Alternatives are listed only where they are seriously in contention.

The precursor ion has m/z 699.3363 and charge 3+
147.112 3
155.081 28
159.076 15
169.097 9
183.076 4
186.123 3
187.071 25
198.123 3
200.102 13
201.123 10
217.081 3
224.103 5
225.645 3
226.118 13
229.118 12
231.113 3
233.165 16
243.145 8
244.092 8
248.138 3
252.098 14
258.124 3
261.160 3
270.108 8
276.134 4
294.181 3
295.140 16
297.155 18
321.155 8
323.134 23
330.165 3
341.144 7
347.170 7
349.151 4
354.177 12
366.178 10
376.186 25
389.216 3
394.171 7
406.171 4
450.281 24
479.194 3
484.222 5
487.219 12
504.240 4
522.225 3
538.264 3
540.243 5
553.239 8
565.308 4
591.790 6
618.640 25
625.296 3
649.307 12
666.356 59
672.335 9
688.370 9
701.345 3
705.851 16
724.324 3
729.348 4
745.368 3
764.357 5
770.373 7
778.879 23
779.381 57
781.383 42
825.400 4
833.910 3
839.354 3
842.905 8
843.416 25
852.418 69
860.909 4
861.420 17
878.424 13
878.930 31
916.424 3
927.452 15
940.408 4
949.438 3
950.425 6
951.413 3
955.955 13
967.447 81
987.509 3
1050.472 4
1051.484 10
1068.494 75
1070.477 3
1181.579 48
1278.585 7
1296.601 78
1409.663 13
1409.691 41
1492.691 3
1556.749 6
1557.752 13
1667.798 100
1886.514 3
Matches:
  ADGPAQFLDLTDADTDRFK (firm, 99%)
Mods: none | Calculated mass: 2094.9858 Da | Precursor error: +0.6 ppm | Backbone bonds with an ion: 17 of 18 | Protein's organism: Sordaria macrospora
Peak identities:
147.112  y1
294.181  y2
450.281  y3
225.645  y3 2+
565.308  y4
666.356  y5
781.383  y6
852.418  y7
967.447  y8
484.222  y8 2+
1068.494  y9
1181.579  y10
1296.601  y11
1409.691  y12
1556.749  y13
778.879  y13 2+
842.905  y14 2+
878.424  y15 2+
187.071  b2
244.092  b3
341.144  b4
540.243  b6
764.357  y6-NH3
949.438  y8-H2O
950.425  y8-NH3
1050.472  y9-H2O
1278.585  y11-H2O
770.373  y13-NH3 2+
1667.798  y14-NH3
833.910  y14-H2O 2+
323.134  b4-H2O
394.171  b5-H2O
522.225  b6-H2O
159.076  a2
155.081  int GP
169.097  int PA
200.102  int AQ
201.123  int LD-CO
217.081  int TD
226.118  int GPA
229.118  int LD
233.165  int FL-CO
248.138  int QF-CO
261.160  int FL
270.108  int DGP
276.134  int QF
297.155  int PAQ
330.165  int DLT
347.170  int AQF
354.177  int GPAQ
376.186  int FLD
389.216  int QFL
504.240  int QFLD
672.335  int PAQFLD

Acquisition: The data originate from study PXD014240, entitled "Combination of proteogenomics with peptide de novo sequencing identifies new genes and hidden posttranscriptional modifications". Species sampled: Sordaria macrospora. Sample conditions: strain: R19027 (wild type); genotype: wild type; genome: PRJNA391581; material: mycelium; time: 7 days; medium: BMM liquid medium; method: trypsin digestion, pH 8. Digestion of the proteins employed trypsin.